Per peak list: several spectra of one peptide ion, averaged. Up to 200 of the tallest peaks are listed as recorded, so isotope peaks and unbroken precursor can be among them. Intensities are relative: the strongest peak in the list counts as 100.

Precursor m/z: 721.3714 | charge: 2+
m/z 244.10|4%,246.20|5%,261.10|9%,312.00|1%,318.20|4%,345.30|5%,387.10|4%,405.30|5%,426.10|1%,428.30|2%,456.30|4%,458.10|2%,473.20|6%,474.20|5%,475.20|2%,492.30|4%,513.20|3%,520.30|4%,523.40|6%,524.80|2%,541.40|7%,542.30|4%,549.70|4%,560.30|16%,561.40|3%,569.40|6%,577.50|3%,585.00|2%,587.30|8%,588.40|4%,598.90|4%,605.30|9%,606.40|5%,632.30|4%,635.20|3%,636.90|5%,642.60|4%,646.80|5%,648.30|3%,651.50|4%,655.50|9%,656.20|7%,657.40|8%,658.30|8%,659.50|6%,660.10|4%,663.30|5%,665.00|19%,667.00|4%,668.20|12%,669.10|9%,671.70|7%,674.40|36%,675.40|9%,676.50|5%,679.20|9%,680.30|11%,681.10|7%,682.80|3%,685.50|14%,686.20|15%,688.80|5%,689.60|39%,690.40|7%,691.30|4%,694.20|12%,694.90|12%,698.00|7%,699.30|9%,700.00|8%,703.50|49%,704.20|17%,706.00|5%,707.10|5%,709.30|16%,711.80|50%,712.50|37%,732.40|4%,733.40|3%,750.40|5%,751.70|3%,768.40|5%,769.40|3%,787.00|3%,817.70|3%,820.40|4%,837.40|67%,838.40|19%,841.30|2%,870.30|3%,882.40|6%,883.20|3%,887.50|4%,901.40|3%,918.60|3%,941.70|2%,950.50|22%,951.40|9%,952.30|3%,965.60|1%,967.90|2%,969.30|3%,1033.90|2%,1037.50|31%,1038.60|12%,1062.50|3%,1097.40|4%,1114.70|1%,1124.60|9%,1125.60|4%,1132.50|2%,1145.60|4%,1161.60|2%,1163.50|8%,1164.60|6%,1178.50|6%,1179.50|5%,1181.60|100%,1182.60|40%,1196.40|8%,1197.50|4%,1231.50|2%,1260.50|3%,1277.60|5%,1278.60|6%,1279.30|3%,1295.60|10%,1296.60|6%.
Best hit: IM(ox)GSSLYNSQVVK (near certain)
Chemical formula: C62H104N16O21S | Monoisotopic mass: 1440.7283 Da | Backbone bonds with an ion: 12 of 12 | Source protein: Probable T-complex protein 1 subunit theta (cct8, P78921) | Residues: 207-219 | Residues whose order the peaks leave open: none
Explained peaks:
246.20 → y(2)
261.10 → b(2)
318.20 → b(3)
345.30 → y(3)
387.10 → b(4)-H2O
405.30 → b(4)
456.30 → y(4)-NH3
473.20 → y(4)
492.30 → b(5)
560.30 → y(5)
561.40 → y(5) M+1
587.30 → b(6)-H2O
588.40 → b(6)-H2O M+1
605.30 → b(6)
657.40 → y(6)-NH3
665.00 → y(12)^2
674.40 → y(6)
675.40 → y(6) M+1
712.50 → precursor-H2O^2
750.40 → b(7)-H2O
768.40 → b(7)
769.40 → b(7) M+1
820.40 → y(7)-NH3
837.40 → y(7)
838.40 → y(7) M+1
882.40 → b(8)
950.50 → y(8)
1037.50 → y(9)
1038.60 → y(9) M+1
1097.40 → b(10)
1124.60 → y(10)
1125.60 → y(10) M+1
1163.50 → y(11)-H2O
1178.50 → b(11)-H2O
1181.60 → y(11)
1182.60 → y(11) M+1
1196.40 → b(11)
1197.50 → b(11) M+1
1277.60 → b(12)-H2O
1278.60 → b(12)-NH3
1295.60 → b(12)
1296.60 → b(12) M+1

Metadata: Species: Schizosaccharomyces pombe. The technique used to fragment the peptides was CID. MS2 resolution: low (0.5 m/z tolerance).